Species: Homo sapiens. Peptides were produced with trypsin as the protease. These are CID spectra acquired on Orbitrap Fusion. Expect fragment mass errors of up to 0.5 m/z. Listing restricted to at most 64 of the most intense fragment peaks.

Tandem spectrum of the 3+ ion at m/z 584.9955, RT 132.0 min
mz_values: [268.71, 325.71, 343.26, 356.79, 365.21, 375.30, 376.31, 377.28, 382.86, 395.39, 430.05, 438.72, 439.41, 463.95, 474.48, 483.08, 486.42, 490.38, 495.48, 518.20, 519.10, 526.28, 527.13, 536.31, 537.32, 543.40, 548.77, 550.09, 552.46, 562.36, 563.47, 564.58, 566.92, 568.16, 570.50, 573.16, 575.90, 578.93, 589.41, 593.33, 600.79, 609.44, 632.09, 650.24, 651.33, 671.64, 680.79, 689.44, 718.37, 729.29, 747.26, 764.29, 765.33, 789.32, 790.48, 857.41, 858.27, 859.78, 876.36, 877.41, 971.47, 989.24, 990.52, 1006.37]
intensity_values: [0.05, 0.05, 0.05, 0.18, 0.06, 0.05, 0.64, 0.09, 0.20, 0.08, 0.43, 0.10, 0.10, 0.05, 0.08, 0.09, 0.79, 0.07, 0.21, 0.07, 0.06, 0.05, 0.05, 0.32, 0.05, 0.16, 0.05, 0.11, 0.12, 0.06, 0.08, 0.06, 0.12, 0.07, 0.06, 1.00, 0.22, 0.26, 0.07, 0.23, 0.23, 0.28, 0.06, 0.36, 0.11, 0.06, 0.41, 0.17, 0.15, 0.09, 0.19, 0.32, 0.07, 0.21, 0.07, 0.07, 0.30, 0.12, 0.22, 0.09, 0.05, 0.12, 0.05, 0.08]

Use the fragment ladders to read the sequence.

Taking the precursor at m/z 584.9955 with its charge of 3+, we get a neutral mass of 1751.965 Da.

y ladder (C-terminus first), start = water + proton (19.018):
y1 376.31: +357.29 = K(+229.16)
y2 536.31: +160.00 = C(+57.02)
y3 593.33: +57.02 = G
y4 650.24: +56.91 = G
y5 764.29: +114.05 = N
From the final y ion to the whole peptide (MH+): 988.68 = residues not identified by this step

Take a proton (1.007) as the start and read the b series from the N-terminus:
b1 343.26: +342.25 = L/I with the terminal +229.16
b2 490.38: +147.12 = F
b3 589.41: +99.03 = V
b4 718.37: +128.96 = E
b5 789.32: +70.95 = A
b6 876.36: +87.04 = S

Across the two ladders, b 876.36 to the complement of y 764.29: 113.33 = L/I

The spectrum matches (+229.16)-IFVEASLNGGC(+57.02)K(+229.16), whose calculated mass is 1751.965 Da. Note that the steps do not separate L from I.

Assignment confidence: confident, 99%
What each peak is: 376.31 y1, 536.31 y2, 268.71 y2++, 593.33 y3, 650.24 y4, 325.71 y4++, 764.29 y5, 382.86 y5++, 439.41 y6++, 483.08 y7++, 343.26 b1, 490.38 b2, 589.41 b3, 718.37 b4, 789.32 b5, 876.36 b6, 438.72 b6++, 495.48 b7++, 552.46 b8++, 609.44 b10++, 689.44 b11++, 747.26 y5-NH3, 971.47 b7-H2O, 486.42 b7-H2O++, 543.40 b8-H2O++, 578.93 precursor-H2O+++, 377.28 y1 13C, 537.32 y2 13C, 651.33 y4 13C, 765.33 y5 13C, 790.48 b5 13C